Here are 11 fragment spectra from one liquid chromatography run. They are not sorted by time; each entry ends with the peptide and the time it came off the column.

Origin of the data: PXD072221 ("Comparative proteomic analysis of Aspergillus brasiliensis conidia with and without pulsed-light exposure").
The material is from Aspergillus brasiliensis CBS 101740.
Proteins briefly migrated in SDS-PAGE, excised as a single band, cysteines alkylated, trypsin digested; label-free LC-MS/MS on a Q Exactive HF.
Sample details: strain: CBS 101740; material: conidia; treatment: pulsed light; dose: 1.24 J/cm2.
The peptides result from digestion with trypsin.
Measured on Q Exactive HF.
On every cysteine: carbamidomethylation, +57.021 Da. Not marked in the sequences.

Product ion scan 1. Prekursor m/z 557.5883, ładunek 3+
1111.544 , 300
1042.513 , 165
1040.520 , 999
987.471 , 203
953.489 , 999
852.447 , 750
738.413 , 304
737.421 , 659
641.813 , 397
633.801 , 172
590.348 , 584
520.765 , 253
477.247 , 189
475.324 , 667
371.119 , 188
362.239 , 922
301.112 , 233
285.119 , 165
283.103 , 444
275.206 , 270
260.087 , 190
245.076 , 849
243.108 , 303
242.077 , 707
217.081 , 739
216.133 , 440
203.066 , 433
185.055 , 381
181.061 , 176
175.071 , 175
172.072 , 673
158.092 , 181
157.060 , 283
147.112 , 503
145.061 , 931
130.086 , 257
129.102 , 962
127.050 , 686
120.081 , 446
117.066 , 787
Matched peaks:
ion	m/z
y1	147.112
y2	275.206
y3	362.239
y4	475.324
y5	590.348
y6	737.421
y7	852.447
y8	953.489
y8^2	477.247
y9	1040.520
y9^2	520.765
y10	1111.544
y12^2	641.813
b2	145.061
b3	260.087
y1-H2O	129.102
y1-NH3	130.086
b2-H2O	127.050
b3-H2O	242.077
b4-H2O	371.119
a2	117.066
internal-GN	172.072
internal-SD-CO	175.071
internal-SD-H2O	185.055
internal-SD	203.066
internal-SK	216.133
internal-TD	217.081
internal-GNA	243.108
internal-DE	245.076
internal-EGN-H2O	283.103
internal-EGN	301.112
imm F	120.081
Peptide call: GSDEGNASTDFDISKK
Confidence in the match: very strong
tR = 23.3 min

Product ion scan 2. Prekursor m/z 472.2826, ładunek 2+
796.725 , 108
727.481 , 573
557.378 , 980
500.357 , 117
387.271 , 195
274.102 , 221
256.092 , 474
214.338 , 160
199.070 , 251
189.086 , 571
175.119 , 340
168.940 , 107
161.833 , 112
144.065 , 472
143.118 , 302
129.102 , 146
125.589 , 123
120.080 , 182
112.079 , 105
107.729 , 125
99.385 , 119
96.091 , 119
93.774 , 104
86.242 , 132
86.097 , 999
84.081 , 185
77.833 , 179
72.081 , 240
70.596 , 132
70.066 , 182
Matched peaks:
ion	m/z
y1	175.119
y3	387.271
y4	500.357
y5	557.378
y7	727.481
b3	274.102
b2-H2O	199.070
b3-H2O	256.092
a2	189.086
imm V	72.081
imm L/I	86.097
Peptide call: DTGLGIVLR
Confidence in the match: very strong
tR = 59.2 min

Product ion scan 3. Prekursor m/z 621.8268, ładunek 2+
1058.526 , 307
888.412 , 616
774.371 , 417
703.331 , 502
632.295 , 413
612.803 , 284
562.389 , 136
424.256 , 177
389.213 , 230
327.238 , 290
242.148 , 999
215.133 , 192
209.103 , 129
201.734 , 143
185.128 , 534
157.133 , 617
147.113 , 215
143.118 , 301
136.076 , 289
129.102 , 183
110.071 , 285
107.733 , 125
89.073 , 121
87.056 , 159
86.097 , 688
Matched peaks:
ion	m/z
y1	147.113
y3	389.213
y5	632.295
y6	703.331
y7	774.371
y8	888.412
y10	1058.526
b2	185.128
b3	242.148
y1-H2O	129.102
a2	157.133
imm L/I	86.097
imm N	87.056
Peptide call: LAGLNAANENQK
Confidence in the match: very strong
tR = 19.5 min

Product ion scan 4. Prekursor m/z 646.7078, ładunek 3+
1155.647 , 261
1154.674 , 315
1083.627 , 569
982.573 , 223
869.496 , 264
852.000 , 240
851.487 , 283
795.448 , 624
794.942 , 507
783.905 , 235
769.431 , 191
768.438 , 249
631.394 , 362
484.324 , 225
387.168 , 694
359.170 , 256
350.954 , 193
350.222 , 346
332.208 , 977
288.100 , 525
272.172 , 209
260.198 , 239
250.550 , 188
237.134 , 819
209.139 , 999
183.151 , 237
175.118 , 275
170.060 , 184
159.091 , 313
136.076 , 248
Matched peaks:
ion	m/z
y1	175.118
y2	272.172
y4	484.324
y5	631.394
y6	768.438
y7	869.496
y8	982.573
y9	1083.627
y10	1154.674
y14^2	794.942
y15^2	851.487
b2	237.134
b3	350.222
b3-H2O	332.208
a2	209.139
y14^2 iso1	795.448
Peptide call: HVLPLSHATLTHFVIPR
Confidence in the match: very strong
tR = 46.5 min

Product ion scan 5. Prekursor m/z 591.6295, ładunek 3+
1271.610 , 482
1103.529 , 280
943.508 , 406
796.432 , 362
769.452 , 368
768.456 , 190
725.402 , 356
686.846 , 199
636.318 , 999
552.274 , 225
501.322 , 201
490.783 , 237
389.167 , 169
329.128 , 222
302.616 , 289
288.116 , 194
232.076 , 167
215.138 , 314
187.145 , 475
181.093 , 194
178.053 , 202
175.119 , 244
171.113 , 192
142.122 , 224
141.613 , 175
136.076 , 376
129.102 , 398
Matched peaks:
ion	m/z
y1	175.119
y4	501.322
y6	725.402
y7	796.432
y8	943.508
y9	1103.529
y9^2	552.274
y11	1271.610
y11^2	636.318
y12^2	686.846
b2	215.138
a2	187.145
internal-AC	232.076
internal-TDA	288.116
internal-PAC	329.128
internal-TDAT	389.167
Peptide call: ITDATPACFASHVNLR
Confidence in the match: very strong
tR = 44.6 min

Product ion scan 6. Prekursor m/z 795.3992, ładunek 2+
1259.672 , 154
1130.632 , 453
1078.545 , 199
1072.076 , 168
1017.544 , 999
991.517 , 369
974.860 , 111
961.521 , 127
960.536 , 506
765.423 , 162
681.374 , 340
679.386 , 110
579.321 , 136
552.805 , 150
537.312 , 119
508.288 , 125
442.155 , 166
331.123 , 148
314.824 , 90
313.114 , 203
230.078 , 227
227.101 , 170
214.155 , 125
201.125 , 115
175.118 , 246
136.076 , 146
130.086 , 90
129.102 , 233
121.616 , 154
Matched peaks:
ion	m/z
y1	175.118
y4	508.288
y5	579.321
y9	960.536
y10	1017.544
y11	1130.632
y12	1259.672
b2	230.078
b3	331.123
b3-H2O	313.114
b4-H2O	442.155
Peptide call: NDTELGPNAVASFVR
Confidence in the match: very strong
tR = 63.0 min

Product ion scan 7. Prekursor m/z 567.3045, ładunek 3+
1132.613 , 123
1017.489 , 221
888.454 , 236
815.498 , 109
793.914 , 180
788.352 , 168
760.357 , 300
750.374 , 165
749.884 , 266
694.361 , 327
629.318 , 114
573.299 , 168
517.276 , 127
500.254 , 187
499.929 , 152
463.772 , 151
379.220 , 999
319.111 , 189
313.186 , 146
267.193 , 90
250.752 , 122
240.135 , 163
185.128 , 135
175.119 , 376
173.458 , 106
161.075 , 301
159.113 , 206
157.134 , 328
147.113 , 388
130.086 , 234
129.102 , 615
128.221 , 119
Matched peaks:
ion	m/z
y1	175.119
y4	517.276
y6	760.357
y7	888.454
y8	1017.489
y9^2	573.299
y11^2	694.361
y13^2	793.914
b2	185.128
b3	313.186
y12-NH3^2	749.884
a2	157.134
Peptide call: LAQLEKEKNELNDR
Confidence in the match: very strong
tR = 18.1 min

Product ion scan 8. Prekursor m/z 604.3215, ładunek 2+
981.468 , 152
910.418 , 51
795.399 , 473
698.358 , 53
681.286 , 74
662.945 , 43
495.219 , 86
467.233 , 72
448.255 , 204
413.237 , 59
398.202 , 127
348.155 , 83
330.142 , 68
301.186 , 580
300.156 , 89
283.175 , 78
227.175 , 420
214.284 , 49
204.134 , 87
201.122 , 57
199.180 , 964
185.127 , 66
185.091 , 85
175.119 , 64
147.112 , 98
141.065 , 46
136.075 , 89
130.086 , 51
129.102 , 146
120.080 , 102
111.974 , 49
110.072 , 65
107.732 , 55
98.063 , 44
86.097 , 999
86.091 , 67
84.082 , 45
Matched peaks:
ion	m/z
y1	147.112
y2	204.134
y3	301.186
y4	448.255
y6	698.358
y7	795.399
y7^2	398.202
y8	910.418
y9	981.468
b2	227.175
b4	413.237
y1-H2O	129.102
y1-NH3	130.086
y3-H2O	283.175
a2	199.180
internal-PS	185.091
internal-LA	185.127
internal-LAD	300.156
internal-PSY-H2O	330.142
internal-PSY	348.155
internal-PSYF	495.219
imm K-NH3	84.082
imm L/I	86.097
imm F	120.080
imm Y	136.075
Peptide call: ILADPSYFPGK
Confidence in the match: very strong
tR = 50.3 min

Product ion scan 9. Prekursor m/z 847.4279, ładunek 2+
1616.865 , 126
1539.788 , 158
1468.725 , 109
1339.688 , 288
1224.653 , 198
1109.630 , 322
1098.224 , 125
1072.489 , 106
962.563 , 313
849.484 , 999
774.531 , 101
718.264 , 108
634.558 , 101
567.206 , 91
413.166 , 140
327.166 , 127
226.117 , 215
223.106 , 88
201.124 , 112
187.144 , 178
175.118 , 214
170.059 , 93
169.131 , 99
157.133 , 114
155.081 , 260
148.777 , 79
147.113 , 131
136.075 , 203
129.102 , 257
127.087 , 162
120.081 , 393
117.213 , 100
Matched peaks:
ion	m/z
y1	175.118
y7	849.484
y8	962.563
y9	1109.630
y10	1224.653
y11	1339.688
y12	1468.725
b2	155.081
b3	226.117
b6-H2O	567.206
a2	127.087
internal-LS	201.124
internal-PAED	413.166
imm F	120.081
imm Y	136.075
Peptide call: GPAEDDFLPTLSYLR
Confidence in the match: very strong
tR = 80.7 min

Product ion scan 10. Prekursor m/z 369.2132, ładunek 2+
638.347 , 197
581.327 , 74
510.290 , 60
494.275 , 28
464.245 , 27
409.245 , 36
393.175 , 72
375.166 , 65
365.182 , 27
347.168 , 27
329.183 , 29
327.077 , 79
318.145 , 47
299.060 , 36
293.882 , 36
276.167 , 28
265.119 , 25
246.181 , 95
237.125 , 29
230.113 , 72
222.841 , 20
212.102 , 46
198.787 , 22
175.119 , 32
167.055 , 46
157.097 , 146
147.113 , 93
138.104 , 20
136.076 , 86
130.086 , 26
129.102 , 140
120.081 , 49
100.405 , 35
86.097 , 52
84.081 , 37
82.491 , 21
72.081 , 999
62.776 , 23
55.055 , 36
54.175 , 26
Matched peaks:
ion	m/z
y1	147.113
y2	246.181
y3	409.245
y4	510.290
y5	581.327
y6	638.347
b2	157.097
b4	329.183
y1-NH3	130.086
a2	129.102
internal-GAT-H2O	212.102
internal-GAT	230.113
internal-TY-CO	237.125
internal-TY	265.119
internal-GATY	393.175
imm V	72.081
imm K-NH3	84.081
imm Y	136.076
Peptide call: VGATYVK
Confidence in the match: very strong
tR = 10.6 min

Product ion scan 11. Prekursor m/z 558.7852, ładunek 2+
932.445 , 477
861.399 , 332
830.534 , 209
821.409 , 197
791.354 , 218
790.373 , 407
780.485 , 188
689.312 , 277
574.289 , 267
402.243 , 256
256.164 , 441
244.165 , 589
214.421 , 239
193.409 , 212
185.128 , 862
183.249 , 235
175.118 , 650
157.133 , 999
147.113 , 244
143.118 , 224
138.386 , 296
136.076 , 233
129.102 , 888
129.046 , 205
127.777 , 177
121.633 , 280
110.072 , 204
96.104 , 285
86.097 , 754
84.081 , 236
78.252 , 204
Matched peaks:
ion	m/z
y1	175.118
y3	402.243
y5	574.289
y6	689.312
y7	790.373
y8	861.399
y9	932.445
b2	185.128
b3	256.164
a2	157.133
imm L/I	86.097
Peptide call: ALAATDGDLNR
Confidence in the match: very strong
tR = 22.0 min